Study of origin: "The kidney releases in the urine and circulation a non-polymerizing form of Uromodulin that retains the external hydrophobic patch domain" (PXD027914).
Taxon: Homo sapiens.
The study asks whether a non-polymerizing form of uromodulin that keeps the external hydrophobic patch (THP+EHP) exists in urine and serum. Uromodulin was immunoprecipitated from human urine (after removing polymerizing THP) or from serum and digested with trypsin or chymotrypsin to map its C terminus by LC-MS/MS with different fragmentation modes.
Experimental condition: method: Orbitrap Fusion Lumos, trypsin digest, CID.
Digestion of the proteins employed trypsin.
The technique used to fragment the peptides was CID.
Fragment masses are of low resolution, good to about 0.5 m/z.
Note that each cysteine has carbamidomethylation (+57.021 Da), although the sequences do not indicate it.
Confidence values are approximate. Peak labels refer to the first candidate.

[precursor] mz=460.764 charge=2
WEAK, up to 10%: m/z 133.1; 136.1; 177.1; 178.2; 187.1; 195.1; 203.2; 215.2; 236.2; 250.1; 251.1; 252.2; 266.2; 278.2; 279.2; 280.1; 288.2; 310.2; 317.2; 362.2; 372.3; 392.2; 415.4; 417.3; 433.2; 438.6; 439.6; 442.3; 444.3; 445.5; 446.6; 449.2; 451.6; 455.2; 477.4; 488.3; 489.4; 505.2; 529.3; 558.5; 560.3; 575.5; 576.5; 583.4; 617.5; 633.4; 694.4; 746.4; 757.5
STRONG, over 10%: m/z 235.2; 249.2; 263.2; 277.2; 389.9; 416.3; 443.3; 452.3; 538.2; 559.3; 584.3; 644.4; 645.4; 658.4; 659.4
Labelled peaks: 644.4 = y(5), 249.2 = a(2), 277.2 = b(2), 645.4 = y(5) iso1, 416.3 = y(3), 529.3 = y(4), 392.2 = b(3), 757.5 = y(6), 505.2 = b(4), 288.2 = y(2), 633.4 = b(5), 417.3 = y(3) iso1, 746.4 = b(6)
Leading candidate: YIDIQLR
Estimated probability: 0.99
Mods: none; Bond coverage: 6 of 6; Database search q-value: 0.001; Organism: Homo sapiens; Cleavage: one end was not made by the enzyme